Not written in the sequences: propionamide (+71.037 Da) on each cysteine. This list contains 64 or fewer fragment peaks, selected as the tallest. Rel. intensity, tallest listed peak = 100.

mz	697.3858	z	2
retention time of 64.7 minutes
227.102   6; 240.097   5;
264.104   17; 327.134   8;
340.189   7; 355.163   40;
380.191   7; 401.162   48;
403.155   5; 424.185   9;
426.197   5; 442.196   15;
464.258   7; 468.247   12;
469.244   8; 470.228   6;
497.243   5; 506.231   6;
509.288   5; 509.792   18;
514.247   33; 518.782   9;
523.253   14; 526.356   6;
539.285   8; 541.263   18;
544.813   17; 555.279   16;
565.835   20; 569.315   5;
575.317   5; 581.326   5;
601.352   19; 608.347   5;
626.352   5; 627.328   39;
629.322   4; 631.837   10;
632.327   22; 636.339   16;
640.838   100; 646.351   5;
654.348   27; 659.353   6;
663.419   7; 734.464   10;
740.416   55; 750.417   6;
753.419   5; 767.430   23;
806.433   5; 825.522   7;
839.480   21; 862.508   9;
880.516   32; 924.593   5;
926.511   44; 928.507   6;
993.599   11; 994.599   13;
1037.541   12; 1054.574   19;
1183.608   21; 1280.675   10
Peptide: IPEQSVLLLHAC (secure, 99%)
Modified residues: only the fixed ones
Molecular formula: C62H104N16O18S
Intensity explained: 77%
Cleavages seen: 11 of 11
Observed mass: 1392.757 Da
Cleavage: one end was not made by the enzyme
Marked peaks: 640.838 y(11) 2+; 740.416 y(6); 401.162 y(3); 926.511 y(8); 355.163 int. PEQ; 627.328 y(5); 514.247 y(4); 880.516 b(8); 654.348 b(6); 767.430 b(7); 632.327 y(11)-NH3 2+; 1183.608 y(10); 839.480 y(7); 565.835 b(10) 2+; 1054.574 y(9); 601.352 b(11) 2+; 541.263 int. PEQSV; 264.104 y(2); 636.339 b(6)-H2O; 555.279 b(5); 442.196 int. PEQS; 994.599 b(9) isotope; 468.247 b(4); 1037.541 y(9)-NH3; 993.599 b(9); 631.837 y(11)-H2O 2+; 1280.675 y(11); 518.782 y(9)-H2O 2+; 862.508 b(8)-H2O; 340.189 b(3); 227.102 int. PE; 626.352 a(6)

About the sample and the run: Sample organism: Homo sapiens. Conditions of this sample: material: cerebral cortex; clinical group: chronic traumatic encephalopathy; extract: sarkosyl-insoluble fraction. enzyme=trypsin. Mass spectrometer used: timsTOF Pro.